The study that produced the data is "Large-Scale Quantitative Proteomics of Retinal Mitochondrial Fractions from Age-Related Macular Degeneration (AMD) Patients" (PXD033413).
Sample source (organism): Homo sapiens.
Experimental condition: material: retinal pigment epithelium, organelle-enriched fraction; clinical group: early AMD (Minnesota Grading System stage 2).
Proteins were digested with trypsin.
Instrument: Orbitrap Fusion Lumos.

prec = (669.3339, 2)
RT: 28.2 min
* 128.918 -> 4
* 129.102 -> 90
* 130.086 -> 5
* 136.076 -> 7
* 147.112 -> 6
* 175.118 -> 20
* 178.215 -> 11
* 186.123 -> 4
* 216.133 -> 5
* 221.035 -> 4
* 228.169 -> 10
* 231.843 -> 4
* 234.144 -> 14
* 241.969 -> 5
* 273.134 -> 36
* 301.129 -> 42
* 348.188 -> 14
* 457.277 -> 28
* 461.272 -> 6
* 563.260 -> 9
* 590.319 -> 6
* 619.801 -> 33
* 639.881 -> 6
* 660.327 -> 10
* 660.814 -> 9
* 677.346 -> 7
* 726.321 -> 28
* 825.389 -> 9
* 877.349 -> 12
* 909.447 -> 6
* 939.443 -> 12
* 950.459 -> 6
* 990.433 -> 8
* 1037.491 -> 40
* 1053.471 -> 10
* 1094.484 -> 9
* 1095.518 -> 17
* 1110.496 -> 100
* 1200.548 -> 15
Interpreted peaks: 136.08 [imm. Y], 175.12 [y1], 228.17 [b2], 563.26 [y4], 619.80 [y10++], 660.33 [precursor-H2O++], 660.81 [precursor-NH3++], 726.32 [y5], 825.39 [y6], 939.44 [y7], 1053.47 [y8], 1110.50 [y9]
Candidate peptides:
1. VKGNNVYC(+57.02)LDR	99%
Modified residues: carbamidomethylation on C8 | Elemental formula: C56H92N18O18S | Mass error: -1.9 ppm | Bond coverage: 8 of 10 | Source protein: Coatomer subunit alpha (COPA, P53621) | Residues: 573-583 | Protein's organism: Homo sapiens | Residues the ladder does not order: C8-D10